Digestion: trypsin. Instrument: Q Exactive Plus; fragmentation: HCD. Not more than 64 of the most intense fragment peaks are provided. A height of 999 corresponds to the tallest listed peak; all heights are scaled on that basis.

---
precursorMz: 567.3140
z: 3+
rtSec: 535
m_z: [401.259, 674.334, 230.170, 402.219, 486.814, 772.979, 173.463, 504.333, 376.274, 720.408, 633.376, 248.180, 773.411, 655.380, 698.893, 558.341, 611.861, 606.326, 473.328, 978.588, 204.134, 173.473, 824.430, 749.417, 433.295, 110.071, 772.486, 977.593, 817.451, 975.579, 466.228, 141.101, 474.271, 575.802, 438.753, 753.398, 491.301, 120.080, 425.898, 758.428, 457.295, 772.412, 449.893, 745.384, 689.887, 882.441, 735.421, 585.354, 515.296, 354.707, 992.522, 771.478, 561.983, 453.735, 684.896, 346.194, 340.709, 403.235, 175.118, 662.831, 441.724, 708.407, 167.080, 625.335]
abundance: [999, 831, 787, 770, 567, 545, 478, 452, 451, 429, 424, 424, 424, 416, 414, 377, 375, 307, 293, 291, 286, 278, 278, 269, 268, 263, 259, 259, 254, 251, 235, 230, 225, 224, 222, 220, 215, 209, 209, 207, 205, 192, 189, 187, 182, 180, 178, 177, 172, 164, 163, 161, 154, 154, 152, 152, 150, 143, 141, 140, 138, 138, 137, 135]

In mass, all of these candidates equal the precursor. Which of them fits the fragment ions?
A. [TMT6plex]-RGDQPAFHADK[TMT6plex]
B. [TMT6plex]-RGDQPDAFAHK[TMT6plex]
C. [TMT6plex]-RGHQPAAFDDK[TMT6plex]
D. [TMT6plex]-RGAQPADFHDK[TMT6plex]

Choice C, [TMT6plex]-RGHQPAAFDDK[TMT6plex]. The matched b and y ions number 3 for A, 2 for B, 12 for C and 3 for D.

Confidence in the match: very high
Labelled peaks:
  376.274 y1
  491.301 y2
  606.326 y3
  753.398 y4
  824.430 y5
  992.522 y7
  708.407 b4
  354.707 b4^2
  403.235 b5^2
  438.753 b6^2
  474.271 b7^2
  662.831 b10^2
  346.194 b4-17^2
  110.071 imm H
  120.080 imm F
  230.170 whole tag